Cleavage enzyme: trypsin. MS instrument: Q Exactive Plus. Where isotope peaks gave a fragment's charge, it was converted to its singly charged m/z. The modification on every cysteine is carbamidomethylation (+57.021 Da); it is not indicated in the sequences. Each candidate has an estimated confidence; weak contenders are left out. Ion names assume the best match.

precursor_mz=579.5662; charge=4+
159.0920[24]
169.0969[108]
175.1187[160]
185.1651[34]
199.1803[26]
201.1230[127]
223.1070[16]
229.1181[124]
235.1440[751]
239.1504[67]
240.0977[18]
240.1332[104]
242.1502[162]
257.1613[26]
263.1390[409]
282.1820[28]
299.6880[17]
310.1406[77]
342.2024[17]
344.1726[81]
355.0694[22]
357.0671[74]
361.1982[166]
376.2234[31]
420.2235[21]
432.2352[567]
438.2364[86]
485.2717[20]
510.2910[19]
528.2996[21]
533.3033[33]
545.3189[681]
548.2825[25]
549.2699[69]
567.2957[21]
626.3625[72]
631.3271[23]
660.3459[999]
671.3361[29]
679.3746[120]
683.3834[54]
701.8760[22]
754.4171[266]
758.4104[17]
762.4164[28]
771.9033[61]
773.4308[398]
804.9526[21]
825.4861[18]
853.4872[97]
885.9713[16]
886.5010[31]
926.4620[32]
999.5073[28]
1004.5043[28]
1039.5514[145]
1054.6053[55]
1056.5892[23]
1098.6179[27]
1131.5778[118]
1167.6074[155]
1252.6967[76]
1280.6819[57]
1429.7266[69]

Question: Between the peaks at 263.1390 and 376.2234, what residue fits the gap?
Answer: They sit 113.0844 apart, and that matches leucine or isoleucine (L/I) (residue mass 113.0841).

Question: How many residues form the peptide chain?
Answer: A total of 19 residues.

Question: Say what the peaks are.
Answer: 660.3459 -> y5; 235.1440 -> a2; 545.3189 -> y4; 432.2352 -> y3; 263.1390 -> b2; 773.4308 -> y6; 361.1982 -> y2; 242.1502 -> int LQ; 175.1187 -> y1; 201.1230 -> int LD-28; 229.1181 -> int LD; 169.0969 -> int PA; 344.1726 -> y2-17; 1429.7266 -> b12; 1054.6053 -> y9; 376.2234 -> b3; 671.3361 -> b11-17^2; 282.1820 -> int PAI; 1004.5043 -> b8; 257.1613 -> int QK; 159.0920 -> Imm-W; 631.3271 -> b10^2; 510.2910 -> int PAILD; 342.2024 -> int ILD; 885.9713 -> b15^2

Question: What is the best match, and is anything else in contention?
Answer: YVLQKEQDKEPAILDLAWR
ID confidence: 99%
Alternative assignments: nothing close

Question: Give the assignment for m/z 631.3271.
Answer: Peak at m/z 631.3271, assigned b10^2: the first 10 residues (YVLQKEQDKE), charge 2+.